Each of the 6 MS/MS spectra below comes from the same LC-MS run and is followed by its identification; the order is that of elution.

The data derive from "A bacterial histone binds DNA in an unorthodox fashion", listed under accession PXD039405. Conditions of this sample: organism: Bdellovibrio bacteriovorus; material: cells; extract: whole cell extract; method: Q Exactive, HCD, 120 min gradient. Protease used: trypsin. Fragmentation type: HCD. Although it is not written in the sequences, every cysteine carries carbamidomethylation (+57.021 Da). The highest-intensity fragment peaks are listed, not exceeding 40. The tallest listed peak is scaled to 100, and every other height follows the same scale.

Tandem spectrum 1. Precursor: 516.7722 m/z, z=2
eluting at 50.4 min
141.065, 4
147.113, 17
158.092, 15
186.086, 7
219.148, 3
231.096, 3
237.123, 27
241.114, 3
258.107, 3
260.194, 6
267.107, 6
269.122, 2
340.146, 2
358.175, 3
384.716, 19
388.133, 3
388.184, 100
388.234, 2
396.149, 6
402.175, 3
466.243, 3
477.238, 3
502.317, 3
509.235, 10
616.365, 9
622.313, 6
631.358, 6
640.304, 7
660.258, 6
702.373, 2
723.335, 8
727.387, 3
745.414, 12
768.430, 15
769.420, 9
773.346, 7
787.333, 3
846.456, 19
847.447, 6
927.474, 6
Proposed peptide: TYHEELLK (prob. 0.99)
Fragment ions: 147.113 y1, 237.123 a2, 260.194 y2, 384.716 y6^2, 396.149 internal HEE, 402.175 b3, 466.243 y7^2, 502.317 y4, 509.235 internal HEEL, 631.358 y5, 660.258 b5, 768.430 y6, 773.346 b6

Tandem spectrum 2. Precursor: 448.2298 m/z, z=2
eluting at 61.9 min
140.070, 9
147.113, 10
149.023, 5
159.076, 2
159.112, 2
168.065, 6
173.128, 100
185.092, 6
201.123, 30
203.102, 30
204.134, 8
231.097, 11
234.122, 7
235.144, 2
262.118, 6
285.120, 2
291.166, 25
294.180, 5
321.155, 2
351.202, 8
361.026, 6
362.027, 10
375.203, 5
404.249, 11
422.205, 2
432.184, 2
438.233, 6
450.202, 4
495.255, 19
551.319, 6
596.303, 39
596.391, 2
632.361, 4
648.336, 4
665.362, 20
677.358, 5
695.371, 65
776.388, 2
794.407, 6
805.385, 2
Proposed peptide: TENFLSGK (prob. 0.99)
Fragment ions: 147.113 y1, 203.102 a2, 204.134 y2, 231.097 b2, 291.166 y3, 375.203 internal NFL, 404.249 y4, 551.319 y5, 648.336 y6-17, 665.362 y6, 776.388 y7-18, 794.407 y7
Probably mixed in: SIVTGSGFK/2 at m/z 448.25, with 201.123 b2, 294.180 y2, 351.202 y3, 438.233 y4, 495.255 y5, 596.303 y6, 695.371 y7

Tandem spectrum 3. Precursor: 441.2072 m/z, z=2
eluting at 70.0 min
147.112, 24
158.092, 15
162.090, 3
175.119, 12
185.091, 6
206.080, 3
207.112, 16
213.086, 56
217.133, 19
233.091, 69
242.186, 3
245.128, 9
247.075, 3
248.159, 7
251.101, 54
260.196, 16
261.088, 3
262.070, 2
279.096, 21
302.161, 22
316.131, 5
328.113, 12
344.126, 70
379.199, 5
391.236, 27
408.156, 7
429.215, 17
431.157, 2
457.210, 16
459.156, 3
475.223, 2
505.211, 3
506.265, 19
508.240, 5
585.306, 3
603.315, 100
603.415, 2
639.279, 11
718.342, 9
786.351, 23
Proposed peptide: YDPDMLK (prob. 0.99)
Fragment ions: 147.112 y1, 185.091 internal DP-28, 213.086 internal DP, 242.186 y2-18, 245.128 internal ML, 247.075 internal DM, 251.101 a2, 260.196 y2, 261.088 b2-18, 279.096 b2, 302.161 y5^2, 328.113 internal DPD, 344.126 internal PDM, 391.236 y3, 457.210 internal PDML, 459.156 internal DPDM, 506.265 y4, 585.306 y5-18, 603.315 y5, 718.342 y6

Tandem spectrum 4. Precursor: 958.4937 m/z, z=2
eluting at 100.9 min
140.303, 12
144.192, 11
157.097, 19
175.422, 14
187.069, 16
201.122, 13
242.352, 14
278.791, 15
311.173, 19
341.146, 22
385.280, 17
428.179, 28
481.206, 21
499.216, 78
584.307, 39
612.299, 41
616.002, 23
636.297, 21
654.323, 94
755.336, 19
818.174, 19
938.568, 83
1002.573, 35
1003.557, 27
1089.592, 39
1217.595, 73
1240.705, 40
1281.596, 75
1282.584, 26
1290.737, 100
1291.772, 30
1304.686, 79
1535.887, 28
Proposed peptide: SPGGEAINTSPM(+15.99)LNSALLK (prob. 0.90)
Fragment ions: 157.097 a2, 341.146 internal PGGE, 428.179 b5, 481.206 b6-18, 499.216 b6, 584.307 a7, 612.299 b7, 938.568 y9-64, 1002.573 y9, 1089.592 y10, 1304.686 y12

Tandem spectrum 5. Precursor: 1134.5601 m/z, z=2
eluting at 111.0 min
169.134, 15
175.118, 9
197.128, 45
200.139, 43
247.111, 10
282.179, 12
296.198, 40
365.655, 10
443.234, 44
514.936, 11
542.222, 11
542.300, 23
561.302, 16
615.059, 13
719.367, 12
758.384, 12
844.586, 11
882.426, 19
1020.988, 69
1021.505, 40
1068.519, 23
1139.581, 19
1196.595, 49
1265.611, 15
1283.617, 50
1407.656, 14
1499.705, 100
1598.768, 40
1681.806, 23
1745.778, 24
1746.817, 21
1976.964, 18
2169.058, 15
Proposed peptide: NIPVVM(+15.99)VSESGASVYSASEVAR (prob. 0.99)
Fragment ions: 169.134 internal PV-28, 175.118 y1, 197.128 internal PV, 200.139 a2, 247.111 internal VM(+15.99), 296.198 internal PVV, 542.300 internal PVVM(+15.99)V, 561.302 y5, 719.367 y7, 882.426 y8, 1020.988 y20^2, 1068.519 y10, 1139.581 y11, 1196.595 y12, 1265.611 y13-18, 1283.617 y13, 1499.705 y15, 1598.768 y16, 1681.806 y17-64, 1745.778 y17

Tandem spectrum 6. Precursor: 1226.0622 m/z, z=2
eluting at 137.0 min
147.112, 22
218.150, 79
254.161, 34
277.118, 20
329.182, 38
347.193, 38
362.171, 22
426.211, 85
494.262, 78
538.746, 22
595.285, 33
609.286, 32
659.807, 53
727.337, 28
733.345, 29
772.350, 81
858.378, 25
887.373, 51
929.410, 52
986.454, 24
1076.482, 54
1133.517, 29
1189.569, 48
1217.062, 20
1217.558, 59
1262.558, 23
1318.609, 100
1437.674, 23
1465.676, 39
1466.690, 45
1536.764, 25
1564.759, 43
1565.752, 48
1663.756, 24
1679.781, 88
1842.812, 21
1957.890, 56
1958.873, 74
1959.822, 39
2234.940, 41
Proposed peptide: RPGDTAEMAFLEFVDYDFEAK (prob. 0.99)
Fragment ions: 147.112 y1, 218.150 y2, 254.161 b2, 277.118 internal EF, 329.182 y3-18, 347.193 y3, 362.171 internal FVD, 426.211 b4, 494.262 y4, 538.746 b10^2, 595.285 b11^2, 609.286 y5, 659.807 b12^2, 727.337 b7, 733.345 b13^2, 772.350 y6, 858.378 b8, 887.373 y7, 929.410 b9, 986.454 y8, 1076.482 b10, 1133.517 y9, 1189.569 b11, 1217.062 parent-18^2, 1217.558 parent-17^2, 1262.558 y10, 1318.609 b12, 1465.676 b13, 1466.690 b13+i, 1564.759 b14, 1565.752 b14+i, 1679.781 b15